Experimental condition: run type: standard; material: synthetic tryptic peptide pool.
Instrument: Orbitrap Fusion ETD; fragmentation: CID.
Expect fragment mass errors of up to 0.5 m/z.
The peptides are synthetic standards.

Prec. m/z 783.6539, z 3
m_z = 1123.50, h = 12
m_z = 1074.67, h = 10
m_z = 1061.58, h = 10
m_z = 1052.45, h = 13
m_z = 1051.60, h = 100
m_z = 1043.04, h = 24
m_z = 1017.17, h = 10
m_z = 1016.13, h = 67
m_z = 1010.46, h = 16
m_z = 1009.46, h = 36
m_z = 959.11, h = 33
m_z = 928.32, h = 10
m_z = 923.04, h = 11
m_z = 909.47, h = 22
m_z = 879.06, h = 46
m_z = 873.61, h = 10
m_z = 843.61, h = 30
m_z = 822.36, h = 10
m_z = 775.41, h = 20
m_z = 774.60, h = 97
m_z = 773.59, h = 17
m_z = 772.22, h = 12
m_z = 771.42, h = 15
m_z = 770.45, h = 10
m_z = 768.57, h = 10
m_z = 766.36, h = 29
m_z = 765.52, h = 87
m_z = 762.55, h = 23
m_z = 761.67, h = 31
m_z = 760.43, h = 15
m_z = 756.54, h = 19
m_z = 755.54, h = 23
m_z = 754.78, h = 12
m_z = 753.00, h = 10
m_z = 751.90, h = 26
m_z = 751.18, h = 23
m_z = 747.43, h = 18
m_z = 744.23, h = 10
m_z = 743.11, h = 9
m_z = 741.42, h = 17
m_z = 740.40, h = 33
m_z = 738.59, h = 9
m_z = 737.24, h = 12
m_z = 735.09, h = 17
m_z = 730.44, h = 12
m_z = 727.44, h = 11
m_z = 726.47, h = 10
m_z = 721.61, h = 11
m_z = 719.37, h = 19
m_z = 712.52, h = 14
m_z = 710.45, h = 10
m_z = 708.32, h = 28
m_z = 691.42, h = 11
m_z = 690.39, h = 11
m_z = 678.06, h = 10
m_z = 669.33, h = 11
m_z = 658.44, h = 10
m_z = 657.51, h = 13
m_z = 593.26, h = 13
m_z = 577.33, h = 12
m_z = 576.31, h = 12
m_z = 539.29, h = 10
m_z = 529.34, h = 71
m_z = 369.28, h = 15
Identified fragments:
- 1051.60: y18++
- 1016.13: y17++
- 879.06: y15++
- 959.11: y16++
- 843.61: y14++
- 657.51: y11++
- 593.26: b5 or y10++
ID: SC(+57.02)ANC(+57.02)AENEEGC(+57.02)TPLHLAC(+57.02)R [very likely]
Mods: carbamidomethylation on C2, carbamidomethylation on C5, carbamidomethylation on C12 and carbamidomethylation on C19 | Molecular formula: C90H145N31O35S4 | Calculated monoisotopic mass: 2347.9402 Da | Matched intensity: 22% | Bonds covered: 6 of 19 | Precursor neutral mass: 2347.940 Da | Order not shown by the fragments: S1-C2, E7-E9, E10-R20